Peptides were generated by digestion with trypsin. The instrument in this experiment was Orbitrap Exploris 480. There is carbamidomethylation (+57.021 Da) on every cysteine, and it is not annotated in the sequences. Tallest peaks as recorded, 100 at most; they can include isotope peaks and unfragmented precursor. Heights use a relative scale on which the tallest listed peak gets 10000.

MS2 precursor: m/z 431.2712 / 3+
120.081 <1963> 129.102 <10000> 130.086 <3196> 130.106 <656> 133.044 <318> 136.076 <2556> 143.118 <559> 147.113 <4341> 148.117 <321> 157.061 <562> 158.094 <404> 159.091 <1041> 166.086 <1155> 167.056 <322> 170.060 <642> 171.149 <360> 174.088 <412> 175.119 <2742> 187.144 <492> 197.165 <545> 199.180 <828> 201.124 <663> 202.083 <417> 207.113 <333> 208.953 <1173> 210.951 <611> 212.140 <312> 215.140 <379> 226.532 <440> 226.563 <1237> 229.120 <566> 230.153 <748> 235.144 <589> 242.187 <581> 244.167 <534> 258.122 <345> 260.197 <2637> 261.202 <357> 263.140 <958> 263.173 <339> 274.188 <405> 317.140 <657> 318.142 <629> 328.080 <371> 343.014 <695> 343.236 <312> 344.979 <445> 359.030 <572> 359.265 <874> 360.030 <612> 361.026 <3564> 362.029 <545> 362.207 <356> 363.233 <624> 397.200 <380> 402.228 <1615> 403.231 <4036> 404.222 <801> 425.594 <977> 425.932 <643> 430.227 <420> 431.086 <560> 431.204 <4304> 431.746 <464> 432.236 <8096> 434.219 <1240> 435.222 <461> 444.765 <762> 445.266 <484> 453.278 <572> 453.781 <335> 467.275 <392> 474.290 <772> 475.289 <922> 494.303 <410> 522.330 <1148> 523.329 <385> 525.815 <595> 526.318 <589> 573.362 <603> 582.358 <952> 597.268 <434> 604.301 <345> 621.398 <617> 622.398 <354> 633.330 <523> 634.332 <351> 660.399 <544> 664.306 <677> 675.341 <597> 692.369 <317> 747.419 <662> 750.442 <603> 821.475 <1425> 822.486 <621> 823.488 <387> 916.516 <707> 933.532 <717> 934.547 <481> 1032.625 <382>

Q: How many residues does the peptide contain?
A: It has 11 residues.

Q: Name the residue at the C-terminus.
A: K, that is, lysine.

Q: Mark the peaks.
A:
y1 +K	147.113
y2 +L	260.197
y3 +V	359.265
y4 +Y	522.330
y5 +V	621.398
y6 +E	750.442
y7 +A	821.475
y8^2 +K	475.289
y9^2 +T	525.815
y10^2 +L	582.358
b2 +KL	242.187
b3 +T	343.236
b8	933.532
b8^2	467.275
y1-H2O	129.102
y1-NH3	130.086
b5-NH3^2	263.173
b8-NH3	916.516
precursor-NH3^3	425.594
internal-VYV	362.207
internal-TKAE	430.227
imm. Y	136.076
y1-H2O isotope	130.106
y1 isotope	148.117
y2 isotope	261.202
precursor-NH3^3 isotope	425.932
y4 isotope	523.329
y9^2 isotope	526.318
y5 isotope	622.398
y7 isotope	822.486
y7 2nd isotope	823.488

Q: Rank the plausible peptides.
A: KLTKAEVYVLK (confidence 99%)

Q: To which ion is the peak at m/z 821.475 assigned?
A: The signal at m/z 821.475 is annotated y7: the last 7 residues (AEVYVLK), charge 1+.

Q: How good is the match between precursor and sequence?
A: The theoretical m/z is 431.2710, which gives an error of +0.5 ppm.

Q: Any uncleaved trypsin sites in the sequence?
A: 2, C-terminal to K1 and K4.

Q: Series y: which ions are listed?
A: y1, y2, y3, y4, y5, y6, y7, y8, y9 and y10.